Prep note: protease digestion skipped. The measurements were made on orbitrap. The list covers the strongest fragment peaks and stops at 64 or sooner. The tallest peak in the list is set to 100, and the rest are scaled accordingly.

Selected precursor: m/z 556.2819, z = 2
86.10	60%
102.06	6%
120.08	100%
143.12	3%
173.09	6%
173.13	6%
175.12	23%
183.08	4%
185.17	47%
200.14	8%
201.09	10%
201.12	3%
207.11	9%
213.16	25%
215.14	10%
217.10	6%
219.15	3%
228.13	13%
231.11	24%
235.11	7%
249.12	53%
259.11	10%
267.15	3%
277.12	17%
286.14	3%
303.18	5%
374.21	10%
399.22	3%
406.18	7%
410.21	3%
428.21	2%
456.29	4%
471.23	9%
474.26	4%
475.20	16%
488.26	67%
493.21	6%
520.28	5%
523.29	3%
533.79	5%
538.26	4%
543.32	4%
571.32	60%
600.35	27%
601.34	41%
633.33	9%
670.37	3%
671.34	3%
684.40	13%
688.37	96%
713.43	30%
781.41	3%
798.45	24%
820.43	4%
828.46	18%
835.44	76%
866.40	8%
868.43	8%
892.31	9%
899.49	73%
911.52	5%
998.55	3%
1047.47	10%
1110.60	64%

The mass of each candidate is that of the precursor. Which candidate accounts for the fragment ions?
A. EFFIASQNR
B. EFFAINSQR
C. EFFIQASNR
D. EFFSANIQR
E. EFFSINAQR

Which one? E, EFFSINAQR. In terms of matched b and y ions, the counts are 4 for A, 5 for B, 4 for C, 6 for D and 8 for E.

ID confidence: 0.99
Fragment assignments: 86.10 immonium L/I, 102.06 a1, 120.08 immonium F, 173.13 int(SI-28), 175.12 y1, 200.14 int(IN-28), 201.12 int(SI), 207.11 int(FS-28), 217.10 int(FS-18), 228.13 int(IN), 235.11 int(FS), 249.12 a2, 259.11 b2-18, 277.12 b2, 303.18 y2, 374.21 y3, 406.18 b3-18, 471.23 y4-17, 488.26 y4, 493.21 b4-18, 601.34 y5, 670.37 y6-18, 671.34 y6-17, 688.37 y6, 835.44 y7
Likely interfering peptide: IVADLGSPLAR (2+, m/z 556.33): 213.16 b2, 399.22 b4, 456.29 y4, 543.32 y5, 600.35 y6, 713.43 y7, 828.46 y8, 899.49 y9